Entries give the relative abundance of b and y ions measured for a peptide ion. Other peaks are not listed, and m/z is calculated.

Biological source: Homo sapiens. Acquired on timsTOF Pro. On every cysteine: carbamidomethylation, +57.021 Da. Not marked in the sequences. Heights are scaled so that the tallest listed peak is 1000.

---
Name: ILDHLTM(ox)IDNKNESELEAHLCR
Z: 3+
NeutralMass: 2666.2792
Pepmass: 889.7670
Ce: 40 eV
mass: [227.175,293.150,335.150,342.202,420.718,448.234,479.261,585.293,592.345,622.290,656.330,679.312,693.393,712.864,743.359,777.385,785.372,800.381,820.901,840.428,857.894,885.422,898.456,914.436,941.964,953.512,1006.486,1038.478,1068.539,1095.020,1110.534,1114.531,1163.549,1182.582,1221.063,1243.574,1247.091,1357.616]
y: [261,456,1000,318,431,395,795,441,513,472,774,662,385,302,533,328,200,539,267,287,236,56,379,261,600,164,354,436,210,395,51,349,323,200,292,138,251,56]
label: ["b2","y4^2","y2","b3","b7^2","y3","b4","y4","b5","y10^2","y5","y11^2","b6","b12^2","y12^2","b13^2","y6","y13^2","b14^2","b7","y14^2","b15^2","y7","y15^2","b16^2","b8","b17^2","y17^2","b9","y18^2","b19^2","y9","y19^2","b10","y20^2","y10","b21^2","y11"]

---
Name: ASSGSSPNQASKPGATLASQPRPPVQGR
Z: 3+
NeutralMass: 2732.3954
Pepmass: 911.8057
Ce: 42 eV
mass: [453.767,477.194,561.312,653.373,816.348,816.452,880.500,887.385,924.016,959.534,1023.564,1102.512,1129.112,1216.144]
y: [478,122,478,745,544,1000,567,578,500,800,567,244,156,289]
label: ["y8^2","b6","y10^2","y6","b9","y16^2","y17^2","b10","y18^2","y19^2","y20^2","b12","y22^2","y24^2"]

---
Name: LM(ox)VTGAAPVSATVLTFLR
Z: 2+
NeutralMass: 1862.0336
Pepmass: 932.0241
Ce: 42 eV
mass: [261.127,288.203,360.195,435.271,461.243,518.264,536.319,589.301,649.403,660.339,748.472,849.519,943.492,1007.588,1014.529,1106.657,1203.710,1274.747,1345.784,1402.805]
y: [461,364,420,308,399,406,371,1000,301,804,510,147,238,608,84,161,503,399,245,280]
label: ["b2","y2","b3","y3","b4","b5","y4","b6","y5","b7","y6","y7","b10","y9","b11","y10","y11","y12","y13","y14"]

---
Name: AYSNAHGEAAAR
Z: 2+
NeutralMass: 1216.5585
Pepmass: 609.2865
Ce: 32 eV
mass: [246.156,388.230,436.183,507.220,517.273,574.294,644.279,701.300,711.353,782.390,830.343,896.433,901.380,972.417,983.465]
y: [402,246,615,180,558,1000,213,475,1000,394,729,328,320,377,213]
label: ["y2","y4","b4","b5","y5","y6","b6","b7","y7","y8","b8","y9","b9","b10","y10"]

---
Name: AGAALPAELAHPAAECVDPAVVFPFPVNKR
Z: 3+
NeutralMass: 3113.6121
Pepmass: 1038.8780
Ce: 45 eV
mass: [271.140,384.224,585.817,613.378,681.357,685.901,857.499,872.920,921.446,1002.537,1006.499,1103.636,1125.578,1217.639,1366.205]
y: [568,625,682,273,409,602,1000,852,227,125,557,330,568,500,943]
label: ["b4","b5","b13^2","y5","b8","y12^2","y7","b18^2","b19^2","b11","b21^2","y9","y20^2","y22^2","y25^2"]

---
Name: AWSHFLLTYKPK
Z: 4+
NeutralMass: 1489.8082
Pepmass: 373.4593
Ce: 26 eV
mass: [372.261,482.215,535.324,573.837,617.353,629.283,636.372,749.456]
y: [1000,414,769,586,586,519,558,317]
label: ["y3","b4","y4","y9^2","y10^2","b5","y5","y6"]

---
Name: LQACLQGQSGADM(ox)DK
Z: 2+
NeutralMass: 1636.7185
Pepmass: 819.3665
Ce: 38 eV
mass: [242.150,262.140,313.187,409.175,473.218,524.202,586.302,595.239,652.261,714.360,739.293,771.382,867.351,899.440,924.373,986.472,1052.431,1165.515,1325.546,1396.583,1491.620]
y: [370,228,567,213,370,465,646,354,378,189,1000,394,354,323,851,433,260,378,504,79,323]
label: ["b2","y2","b3","y3","b4","y4","b5","y5","y6","b6","y7","b7","y8","b8","y9","b9","y10","y11","y12","y13","b14"]

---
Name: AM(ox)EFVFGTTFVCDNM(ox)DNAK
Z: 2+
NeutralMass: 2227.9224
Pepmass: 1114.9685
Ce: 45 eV
mass: [219.080,348.122,447.220,495.191,594.255,594.259,798.349,823.325,899.397,983.356,1000.444,1082.424,1246.581,1431.588,1488.609]
y: [1000,752,227,474,268,392,237,113,381,485,134,206,423,227,412]
label: ["b2","b3","y4","b4","y5","b5","b7","y7","b8","y8","b9","y9","b11","y12","y13"]

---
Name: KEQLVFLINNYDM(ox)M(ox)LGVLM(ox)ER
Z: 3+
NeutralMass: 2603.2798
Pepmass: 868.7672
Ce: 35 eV
mass: [304.162,451.197,490.749,499.287,543.321,564.267,564.281,598.356,600.343,621.780,663.349,681.874,703.312,720.371,739.388,745.424,760.333,812.906,817.355,833.455,858.508,873.897,886.423,942.965,971.592,980.490,1003.973,1021.010,1053.507,1077.552,1085.635,1127.526,1199.678,1215.591,1242.553,1362.742]
y: [174,402,394,402,402,530,886,341,424,394,553,386,326,455,599,599,439,523,386,636,250,1000,530,477,159,311,288,311,356,364,417,76,341,439,311,83]
label: ["y2","y3","y8^2","b4","b9^2","y9^2","y4","b5","b10^2","y10^2","y5","b11^2","y11^2","y6","b12^2","b6","y12^2","b13^2","y13^2","y7","b7","y14^2","b14^2","b15^2","b8","y8","y16^2","b17^2","y17^2","b18^2","b9","y9","b10","b20^2","y10","b11"]

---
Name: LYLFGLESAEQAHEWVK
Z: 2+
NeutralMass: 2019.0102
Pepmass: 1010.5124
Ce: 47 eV
mass: [246.181,277.155,390.239,432.261,537.307,561.303,594.329,698.362,707.413,769.399,836.455,897.458,994.524,1026.500,1097.537,1123.567,1184.569,1313.612,1322.663,1483.718]
y: [1000,1000,564,662,331,368,767,594,353,173,459,338,286,331,391,173,226,308,83,406]
label: ["y2","b2","b3","y3","b4","y4","b5","y5","b6","y6","b7","y7","b9","y8","y9","b10","y10","y11","b12","y13"]